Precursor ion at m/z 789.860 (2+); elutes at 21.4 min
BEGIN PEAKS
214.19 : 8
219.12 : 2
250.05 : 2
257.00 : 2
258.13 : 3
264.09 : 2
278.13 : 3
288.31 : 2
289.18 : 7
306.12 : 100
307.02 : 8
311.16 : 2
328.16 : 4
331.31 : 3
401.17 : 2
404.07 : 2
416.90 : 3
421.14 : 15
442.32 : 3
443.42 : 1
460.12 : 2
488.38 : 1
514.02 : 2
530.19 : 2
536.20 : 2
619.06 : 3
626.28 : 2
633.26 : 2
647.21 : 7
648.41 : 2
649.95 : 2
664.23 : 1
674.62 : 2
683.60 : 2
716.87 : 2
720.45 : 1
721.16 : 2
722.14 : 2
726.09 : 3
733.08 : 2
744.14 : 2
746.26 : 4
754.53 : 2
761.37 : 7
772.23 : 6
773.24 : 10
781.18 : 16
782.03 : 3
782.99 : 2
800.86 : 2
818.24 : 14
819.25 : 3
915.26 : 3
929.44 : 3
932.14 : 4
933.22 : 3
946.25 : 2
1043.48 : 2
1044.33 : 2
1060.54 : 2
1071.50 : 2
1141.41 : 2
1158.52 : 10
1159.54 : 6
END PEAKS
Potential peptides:
1. NVNYRNPANDDMR, probability 0.99
Mods: none
Theoretical neutral mass: 1577.7005 Da
Source protein: Probable spore germination lipoprotein YhcN (yhcN, P54598)
Measured neutral mass: 1577.705 Da
Order not fixed by the main ion series: N1-V2, Y4-R5, M12-R13
Assigned peaks: 214.19 b2, 289.18 y2-NH3, 306.12 y2, 328.16 b3, 404.07 y3-NH3, 421.14 y3, 536.20 y4, 626.28 y10^2, 647.21 b5, 648.41 b5 13C, 721.16 y6, 761.37 b6, 818.24 y7, 819.25 y7 13C, 915.26 y8-NH3, 929.44 b8, 1043.48 b9, 1158.52 b10, 1159.54 b10 13C

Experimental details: Sample origin: Bacillus subtilis subsp. subtilis NCIB 3610 = ATCC 6051 = DSM 10. The protein sample was treated with trypsin for digestion. The spectra were recorded with HCD fragmentation. Fragment tolerance: 0.5 m/z.